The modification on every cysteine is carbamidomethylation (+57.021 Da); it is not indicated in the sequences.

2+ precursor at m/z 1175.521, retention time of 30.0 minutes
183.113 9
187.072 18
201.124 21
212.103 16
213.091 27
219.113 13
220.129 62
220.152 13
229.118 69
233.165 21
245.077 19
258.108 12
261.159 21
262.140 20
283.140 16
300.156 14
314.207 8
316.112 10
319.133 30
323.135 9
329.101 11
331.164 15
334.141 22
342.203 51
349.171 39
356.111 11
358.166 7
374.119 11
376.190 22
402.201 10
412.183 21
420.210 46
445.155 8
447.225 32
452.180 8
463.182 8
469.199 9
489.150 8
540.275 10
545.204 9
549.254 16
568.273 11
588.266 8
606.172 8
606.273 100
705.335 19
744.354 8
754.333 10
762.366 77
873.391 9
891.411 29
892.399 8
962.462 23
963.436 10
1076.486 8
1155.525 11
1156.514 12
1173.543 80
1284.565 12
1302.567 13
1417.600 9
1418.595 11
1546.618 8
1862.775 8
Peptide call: LDLFADEEDEPNAEGVGEASDK [99%]
Cleavages seen: 15 of 21 | Protein's organism: Saccharomyces cerevisiae | Stretches of unproven order: L1-D2, F4-E8, D21-K22
Peaks accounted for:
- 262.140: y2
- 349.171: y3
- 420.210: y4
- 549.254: y5
- 606.273: y6
- 705.335: y7
- 762.366: y8
- 891.411: y9
- 962.462: y10
- 1076.486: y11
- 1173.543: y12
- 1302.567: y13
- 1417.600: y14
- 229.118: b2
- 342.203: b3
- 331.164: y3-H2O
- 402.201: y4-H2O
- 588.266: y6-H2O
- 744.354: y8-H2O
- 873.391: y9-H2O
- 1155.525: y12-H2O
- 1156.514: y12-NH3
- 1284.565: y13-H2O
- 201.124: a2
- 314.207: a3
- 187.072: internal AD
- 212.103: internal PN
- 219.113: internal FA
- 233.165: internal LF-CO
- 245.077: internal DE
- 258.108: internal AEG
- 261.159: internal LF
- 283.140: internal PNA
- 316.112: internal ADE
- 334.141: internal FAD
- 356.111: internal DEE-H2O
- 374.119: internal DEE
- 376.190: internal DLF
- 412.183: internal EPNA
- 445.155: internal ADEE
- 447.225: internal DLFA
- 463.182: internal FADE
- 489.150: internal DEED
- 568.273: internal PNAEGV
- 1418.595: y14 M+1

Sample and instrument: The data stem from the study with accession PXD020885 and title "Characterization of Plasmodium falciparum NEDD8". Sample species: Saccharomyces cerevisiae. Sample details: strain: BY4741; material: anti-HA immunoprecipitate of cell lysate; genotype: rub1 deletion expressing HA-tagged P. falciparum NEDD8; treatment: anti-HA immunoprecipitation; medium: YPD; extract: in-gel tryptic digest. Digested with trypsin. Mass spectrometer: Q Exactive HF. Fragmentation method: HCD.